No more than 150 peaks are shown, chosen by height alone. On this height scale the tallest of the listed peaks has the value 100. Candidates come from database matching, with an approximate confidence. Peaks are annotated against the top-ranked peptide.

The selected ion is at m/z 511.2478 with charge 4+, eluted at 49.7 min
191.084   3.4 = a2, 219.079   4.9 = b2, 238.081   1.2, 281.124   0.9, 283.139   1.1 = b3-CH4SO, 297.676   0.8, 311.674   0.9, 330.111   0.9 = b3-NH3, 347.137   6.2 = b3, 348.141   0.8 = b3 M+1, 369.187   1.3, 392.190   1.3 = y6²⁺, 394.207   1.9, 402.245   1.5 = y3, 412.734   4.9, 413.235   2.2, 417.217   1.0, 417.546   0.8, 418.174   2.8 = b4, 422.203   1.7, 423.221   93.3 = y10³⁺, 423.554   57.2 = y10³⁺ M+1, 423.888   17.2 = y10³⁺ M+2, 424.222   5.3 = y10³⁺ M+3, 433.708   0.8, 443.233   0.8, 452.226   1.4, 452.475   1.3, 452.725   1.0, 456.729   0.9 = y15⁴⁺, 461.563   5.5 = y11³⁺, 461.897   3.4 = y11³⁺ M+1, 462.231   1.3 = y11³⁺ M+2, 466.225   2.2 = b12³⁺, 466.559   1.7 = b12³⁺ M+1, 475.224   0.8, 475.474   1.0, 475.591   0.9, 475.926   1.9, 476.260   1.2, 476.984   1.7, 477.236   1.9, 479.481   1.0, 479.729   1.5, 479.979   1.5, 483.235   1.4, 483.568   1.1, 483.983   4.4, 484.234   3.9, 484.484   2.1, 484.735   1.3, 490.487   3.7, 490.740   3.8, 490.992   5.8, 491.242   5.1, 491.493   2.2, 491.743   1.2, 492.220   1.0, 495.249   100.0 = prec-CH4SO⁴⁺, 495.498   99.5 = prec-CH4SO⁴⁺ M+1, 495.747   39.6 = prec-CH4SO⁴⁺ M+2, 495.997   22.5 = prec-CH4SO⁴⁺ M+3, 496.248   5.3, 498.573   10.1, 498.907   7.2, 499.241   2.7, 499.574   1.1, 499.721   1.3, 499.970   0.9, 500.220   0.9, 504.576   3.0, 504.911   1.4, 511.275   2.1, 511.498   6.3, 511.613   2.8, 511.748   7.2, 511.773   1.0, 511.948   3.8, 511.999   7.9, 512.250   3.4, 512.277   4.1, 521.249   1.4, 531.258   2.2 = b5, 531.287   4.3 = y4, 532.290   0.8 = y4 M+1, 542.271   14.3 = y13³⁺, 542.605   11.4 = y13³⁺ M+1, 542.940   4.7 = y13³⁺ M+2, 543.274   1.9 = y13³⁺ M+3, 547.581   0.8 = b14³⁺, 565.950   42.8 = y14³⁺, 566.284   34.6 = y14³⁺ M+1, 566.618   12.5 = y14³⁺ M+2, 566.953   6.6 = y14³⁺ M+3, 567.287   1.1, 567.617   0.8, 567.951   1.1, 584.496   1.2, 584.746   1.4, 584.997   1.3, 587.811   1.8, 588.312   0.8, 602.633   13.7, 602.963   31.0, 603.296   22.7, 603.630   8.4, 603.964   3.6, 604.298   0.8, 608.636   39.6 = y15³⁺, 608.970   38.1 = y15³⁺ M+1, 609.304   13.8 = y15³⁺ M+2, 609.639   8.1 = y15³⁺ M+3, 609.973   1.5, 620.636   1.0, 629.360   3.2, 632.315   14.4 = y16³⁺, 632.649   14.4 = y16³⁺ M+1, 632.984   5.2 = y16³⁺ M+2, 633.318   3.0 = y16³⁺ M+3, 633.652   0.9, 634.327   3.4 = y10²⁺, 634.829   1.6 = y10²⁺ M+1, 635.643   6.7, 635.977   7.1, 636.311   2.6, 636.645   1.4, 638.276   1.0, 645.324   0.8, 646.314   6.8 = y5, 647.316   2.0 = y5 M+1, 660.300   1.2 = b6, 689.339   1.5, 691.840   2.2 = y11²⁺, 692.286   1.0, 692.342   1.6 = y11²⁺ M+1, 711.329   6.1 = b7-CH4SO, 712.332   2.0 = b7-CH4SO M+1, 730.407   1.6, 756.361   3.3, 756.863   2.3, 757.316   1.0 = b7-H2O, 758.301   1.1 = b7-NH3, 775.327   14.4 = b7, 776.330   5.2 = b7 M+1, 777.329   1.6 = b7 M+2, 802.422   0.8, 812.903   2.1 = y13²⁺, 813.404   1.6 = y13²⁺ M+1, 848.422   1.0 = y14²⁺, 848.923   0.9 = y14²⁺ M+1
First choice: M[+15.9949]AQALEDLRSQHDEQVR [99%]
Chemical formula: C82H136N28O31S; Bond coverage: 11 of 16; Protein: Lamin-B2 (Lmnb2, P21619); Position in protein: 234-250; Stretches of unproven order: L8-Q11, Q15-R17

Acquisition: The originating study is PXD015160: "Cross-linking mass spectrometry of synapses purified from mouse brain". Source species: Mus musculus. Synaptosomes cross-linked with 1 mM DSSO, urea denaturation, DTT/iodoacetamide, Lys-C and trypsin digestion, C18 desalting, SCX fractionation; C18 reversed-phase LC, Orbitrap Fusion CID-MS2-MS3-ETD-MS2. Recorded for this sample: material: hippocampal synaptosomes; treatment: DSSO cross-linking. Protease: trypsin. Which instrument and fragmentation? LTQ Orbitrap and CID.